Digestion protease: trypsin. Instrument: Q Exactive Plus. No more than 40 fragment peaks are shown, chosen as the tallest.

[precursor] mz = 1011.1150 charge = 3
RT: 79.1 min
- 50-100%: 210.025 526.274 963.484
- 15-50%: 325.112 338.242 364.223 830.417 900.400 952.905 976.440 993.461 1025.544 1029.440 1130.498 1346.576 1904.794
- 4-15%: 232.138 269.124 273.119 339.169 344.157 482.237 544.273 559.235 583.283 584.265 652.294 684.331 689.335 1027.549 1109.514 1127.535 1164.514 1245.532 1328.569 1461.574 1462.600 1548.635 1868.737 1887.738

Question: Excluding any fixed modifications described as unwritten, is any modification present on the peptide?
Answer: No modification to report.

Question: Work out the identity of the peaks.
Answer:
  232.138 y2
  269.124 internal PNG
  273.119 b3
  344.157 b4
  482.237 y4
  544.273 b6
  559.235 internal PASTSD
  583.283 y5
  684.331 y6
  900.400 y8
  952.905 y18^2
  1029.440 y9
  1109.514 b12-18
  1127.535 b12
  1130.498 y10
  1245.532 y11
  1328.569 y12-18
  1346.576 y12
  1548.635 y14
  1904.794 y18

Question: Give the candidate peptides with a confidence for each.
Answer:
1) SANATVESPNGVPASTSDTDTETDTTSYGR (almost certain)

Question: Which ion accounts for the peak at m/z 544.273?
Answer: Ion: b6. m/z: 544.273. Corresponds to the first 6 residues (SANATV), charge 1+.

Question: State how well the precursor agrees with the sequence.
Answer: Calculation gives m/z 1011.1131, hence an error of +1.9 ppm.

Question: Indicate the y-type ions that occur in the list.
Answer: y2, y4, y5, y6, y8, y9, y10, y11, y12, y14 and y18.

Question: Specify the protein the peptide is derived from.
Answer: Magnesium-chelatase subunit ChlD, chloroplastic (CHLD, Q9SJE1), residues 51 to 80.